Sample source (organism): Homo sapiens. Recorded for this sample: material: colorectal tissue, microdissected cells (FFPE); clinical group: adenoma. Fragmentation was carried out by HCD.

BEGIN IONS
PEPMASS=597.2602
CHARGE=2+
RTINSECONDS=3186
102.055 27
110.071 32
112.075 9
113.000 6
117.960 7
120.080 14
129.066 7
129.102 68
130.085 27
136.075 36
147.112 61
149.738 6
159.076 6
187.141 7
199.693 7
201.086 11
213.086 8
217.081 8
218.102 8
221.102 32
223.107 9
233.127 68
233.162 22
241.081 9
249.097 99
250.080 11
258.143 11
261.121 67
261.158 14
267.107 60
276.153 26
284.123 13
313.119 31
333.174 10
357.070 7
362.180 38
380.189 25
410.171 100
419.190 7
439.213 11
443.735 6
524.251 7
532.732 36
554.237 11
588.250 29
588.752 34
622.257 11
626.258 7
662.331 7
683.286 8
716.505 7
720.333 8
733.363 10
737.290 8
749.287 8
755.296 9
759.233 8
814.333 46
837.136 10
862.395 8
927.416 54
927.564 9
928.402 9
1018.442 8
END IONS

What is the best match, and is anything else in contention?
EHLMEDYEK (0.99)

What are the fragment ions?
a(1) at 102.055, Imm-H at 110.071, y(1)-H2O at 129.102, y(1)-NH3 at 130.085, Imm-Y at 136.075, y(1) at 147.112, b(2)-H2O at 249.097, y(2)-H2O at 258.143, b(2) at 267.107, y(2) at 276.153, b(3)-H2O at 362.180, b(3) at 380.189, y(3) at 439.213, y(8)(2+) at 532.732, y(4) at 554.237, p-H2O(2+) at 588.250, p-NH3(2+) at 588.752, b(5)-H2O at 622.257, y(5) at 683.286, b(6)-H2O at 737.290, b(6) at 755.296, y(6) at 814.333, y(7) at 927.416

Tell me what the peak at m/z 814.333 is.
The ion y(6) gives the peak at m/z 814.333; it corresponds to the last 6 residues (MEDYEK), charge 1+.

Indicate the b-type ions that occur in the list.
b2, b3 and b6.

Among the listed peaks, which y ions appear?
y1, y2, y3, y4, y5, y6, y7 and y8.

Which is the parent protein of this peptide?
Alpha-actinin-4 (ACTN4, O43707), residues 292 to 300.